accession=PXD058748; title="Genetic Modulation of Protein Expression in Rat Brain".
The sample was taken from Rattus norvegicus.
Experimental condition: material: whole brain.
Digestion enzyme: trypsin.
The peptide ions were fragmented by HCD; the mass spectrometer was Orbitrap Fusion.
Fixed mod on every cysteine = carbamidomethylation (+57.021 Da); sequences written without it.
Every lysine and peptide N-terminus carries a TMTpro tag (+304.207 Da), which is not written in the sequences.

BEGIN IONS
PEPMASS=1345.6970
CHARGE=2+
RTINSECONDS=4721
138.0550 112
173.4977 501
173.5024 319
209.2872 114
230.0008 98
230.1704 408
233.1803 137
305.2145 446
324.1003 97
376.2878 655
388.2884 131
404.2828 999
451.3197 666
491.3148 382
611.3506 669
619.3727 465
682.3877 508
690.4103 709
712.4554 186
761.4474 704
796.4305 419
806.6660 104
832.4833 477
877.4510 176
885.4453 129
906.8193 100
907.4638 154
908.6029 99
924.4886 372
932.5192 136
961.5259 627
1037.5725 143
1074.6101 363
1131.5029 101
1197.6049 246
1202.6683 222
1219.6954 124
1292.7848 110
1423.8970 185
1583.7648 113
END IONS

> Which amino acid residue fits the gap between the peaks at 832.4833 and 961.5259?
The spacing comes out at 129.0426. That corresponds to glutamate (E), residue mass 129.0426.

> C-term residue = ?
K, lysine.

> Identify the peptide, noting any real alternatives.
1. VSQAAAELQQYCIQNACK - almost certain

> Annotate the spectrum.
305.2145 = intact tag, 324.1003 = YC internal, 376.2878 = a(1), 404.2828 = b(1), 451.3197 = y(1), 491.3148 = b(2), 611.3506 = y(2), 619.3727 = b(3), 682.3877 = y(3), 690.4103 = b(4), 761.4474 = b(5), 796.4305 = y(4), 832.4833 = b(6), 907.4638 = y(5)-NH3, 924.4886 = y(5), 961.5259 = b(7), 1037.5725 = y(6), 1074.6101 = b(8), 1197.6049 = y(7), 1202.6683 = b(9)

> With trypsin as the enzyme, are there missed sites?
Missed sites: 0.

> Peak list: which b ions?
b1, b2, b3, b4, b5, b6, b7, b8 and b9.